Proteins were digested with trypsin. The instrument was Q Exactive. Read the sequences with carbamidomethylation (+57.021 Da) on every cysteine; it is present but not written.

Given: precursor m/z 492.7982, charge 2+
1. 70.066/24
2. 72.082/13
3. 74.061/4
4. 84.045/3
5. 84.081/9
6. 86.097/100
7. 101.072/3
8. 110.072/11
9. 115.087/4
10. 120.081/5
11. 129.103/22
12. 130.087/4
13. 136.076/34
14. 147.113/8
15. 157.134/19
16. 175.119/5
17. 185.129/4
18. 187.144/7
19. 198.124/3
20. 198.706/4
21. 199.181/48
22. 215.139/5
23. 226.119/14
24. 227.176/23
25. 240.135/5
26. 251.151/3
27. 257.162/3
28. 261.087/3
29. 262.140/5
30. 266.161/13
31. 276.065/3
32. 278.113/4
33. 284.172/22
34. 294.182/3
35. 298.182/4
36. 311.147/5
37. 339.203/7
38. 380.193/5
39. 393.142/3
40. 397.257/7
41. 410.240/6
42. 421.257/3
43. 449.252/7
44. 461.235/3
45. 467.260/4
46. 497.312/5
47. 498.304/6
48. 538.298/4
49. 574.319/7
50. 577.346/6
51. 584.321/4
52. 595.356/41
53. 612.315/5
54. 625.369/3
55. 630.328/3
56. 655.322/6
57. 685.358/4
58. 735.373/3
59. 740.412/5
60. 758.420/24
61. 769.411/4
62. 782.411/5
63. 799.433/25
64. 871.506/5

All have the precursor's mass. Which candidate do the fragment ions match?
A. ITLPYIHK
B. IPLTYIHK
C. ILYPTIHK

The answer is C, ILYPTIHK.

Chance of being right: 99%
Assigned peaks: 86.10 is Imm-L/I, 199.18 is a2, 595.36 is y5, 136.08 is Imm-Y, 758.42 is y6, 70.07 is Imm-P, 227.18 is b2, 129.10 is y1-H2O, 284.17 is y2, 266.16 is y2-H2O, 110.07 is Imm-H, 84.08 is Imm-K-NH3, 147.11 is y1, 187.14 is int(TI-CO), 449.25 is int(PTIH), 397.26 is y3, 498.30 is y4, 577.35 is y5-H2O, 740.41 is y6-H2O, 871.51 is y7, 215.14 is int(TI), 298.18 is y5²⁺, 74.06 is Imm-T, 130.09 is y1-NH3, 251.15 is int(IH)
Further peaks fit a co-eluting peptide: ALPQLAQKD [z=2] - 185.13 is b2, 262.14 is y2, 410.24 is b4, 461.24 is y4, 574.32 is y5, 799.43 is y7